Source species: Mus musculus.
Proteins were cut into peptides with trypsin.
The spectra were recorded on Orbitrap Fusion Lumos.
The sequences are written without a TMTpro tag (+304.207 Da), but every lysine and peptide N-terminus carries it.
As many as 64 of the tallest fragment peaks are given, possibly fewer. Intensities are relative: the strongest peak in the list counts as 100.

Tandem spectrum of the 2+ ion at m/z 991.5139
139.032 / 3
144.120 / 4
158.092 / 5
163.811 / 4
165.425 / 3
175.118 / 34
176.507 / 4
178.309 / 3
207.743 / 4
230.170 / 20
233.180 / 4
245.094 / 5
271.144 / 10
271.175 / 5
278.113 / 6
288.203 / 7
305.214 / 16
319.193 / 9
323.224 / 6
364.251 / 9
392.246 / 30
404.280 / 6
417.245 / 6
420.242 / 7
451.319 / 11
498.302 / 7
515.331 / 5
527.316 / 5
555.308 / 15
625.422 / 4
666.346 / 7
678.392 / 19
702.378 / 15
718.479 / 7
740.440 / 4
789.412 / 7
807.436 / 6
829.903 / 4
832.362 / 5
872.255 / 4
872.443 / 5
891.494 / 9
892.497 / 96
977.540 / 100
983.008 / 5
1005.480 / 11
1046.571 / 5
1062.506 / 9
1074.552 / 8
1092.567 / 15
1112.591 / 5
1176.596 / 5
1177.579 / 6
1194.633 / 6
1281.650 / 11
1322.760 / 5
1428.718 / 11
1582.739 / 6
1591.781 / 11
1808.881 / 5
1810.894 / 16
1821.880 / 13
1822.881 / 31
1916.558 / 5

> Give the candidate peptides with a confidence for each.
SYFSTN[+0.9840]GIEYNIIR
Confidence: very high, 99%
Competing matches: n/a

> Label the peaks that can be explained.
158.092 → y1-NH3
175.118 → y1
271.175 → y2-NH3
278.113 → int. YN
288.203 → y2
305.214 → cleaved tag
364.251 → a1
392.246 → b1
498.302 → y4-NH3
515.331 → y4
527.316 → a2
555.308 → b2
678.392 → y5
702.378 → b3
789.412 → b4
807.436 → y6
872.443 → b5-H2O
977.540 → y8
983.008 → precursor-NH3 2+
1005.480 → b6
1062.506 → b7
1074.552 → y9-H2O
1092.567 → y9
1176.596 → y10-NH3

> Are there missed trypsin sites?
No site was missed.